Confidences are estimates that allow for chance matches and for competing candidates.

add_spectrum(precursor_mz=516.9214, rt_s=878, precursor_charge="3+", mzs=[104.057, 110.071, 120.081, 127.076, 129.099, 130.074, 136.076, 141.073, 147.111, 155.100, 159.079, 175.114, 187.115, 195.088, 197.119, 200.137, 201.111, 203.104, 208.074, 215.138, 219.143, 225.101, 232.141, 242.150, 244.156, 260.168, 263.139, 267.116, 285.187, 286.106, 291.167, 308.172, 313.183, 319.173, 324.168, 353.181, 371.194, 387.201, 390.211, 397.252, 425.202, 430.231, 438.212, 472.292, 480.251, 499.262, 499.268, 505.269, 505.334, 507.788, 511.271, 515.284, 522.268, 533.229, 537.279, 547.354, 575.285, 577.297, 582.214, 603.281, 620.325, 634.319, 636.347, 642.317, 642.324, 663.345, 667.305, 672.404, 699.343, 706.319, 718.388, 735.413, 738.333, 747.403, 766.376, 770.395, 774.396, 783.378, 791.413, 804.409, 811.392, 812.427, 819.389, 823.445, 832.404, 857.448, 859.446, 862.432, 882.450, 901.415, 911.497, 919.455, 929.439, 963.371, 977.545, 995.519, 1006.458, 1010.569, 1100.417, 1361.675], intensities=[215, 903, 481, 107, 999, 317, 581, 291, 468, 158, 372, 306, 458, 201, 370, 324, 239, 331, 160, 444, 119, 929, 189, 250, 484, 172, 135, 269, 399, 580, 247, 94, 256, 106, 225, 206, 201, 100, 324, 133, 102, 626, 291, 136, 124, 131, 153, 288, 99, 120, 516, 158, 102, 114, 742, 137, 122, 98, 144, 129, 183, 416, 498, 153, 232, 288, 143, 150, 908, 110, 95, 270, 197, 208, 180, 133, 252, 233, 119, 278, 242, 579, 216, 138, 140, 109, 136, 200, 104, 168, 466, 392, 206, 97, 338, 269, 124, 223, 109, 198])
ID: LESEHAVYMVASGR
Certainty: 0.90
Calculated mass: 1547.7402 Da; Precursor error: +1.4 ppm; Precursor neutral mass: 1547.742 Da
Matched peaks: 110.071 is H immonium, 136.076 is Y immonium, 215.138 is a2, 232.141 is y2, 319.173 is y3, 390.211 is y4, 620.325 is y6, 667.305 is b6, 766.376 is b7, 783.378 is y7, 882.450 is y8, 929.439 is b8
Probably mixed in: SHVNVVVIGHVDSGK/3 at m/z 516.28, with 291.167 is y3, 324.168 is b3, 438.212 is b4, 537.279 is b5, 636.347 is b6, 642.324 is y6, 699.343 is y7, 735.413 is b7, 812.427 is y8, 911.497 is y9, 1010.569 is y10

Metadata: Proteolysis was carried out with trypsin.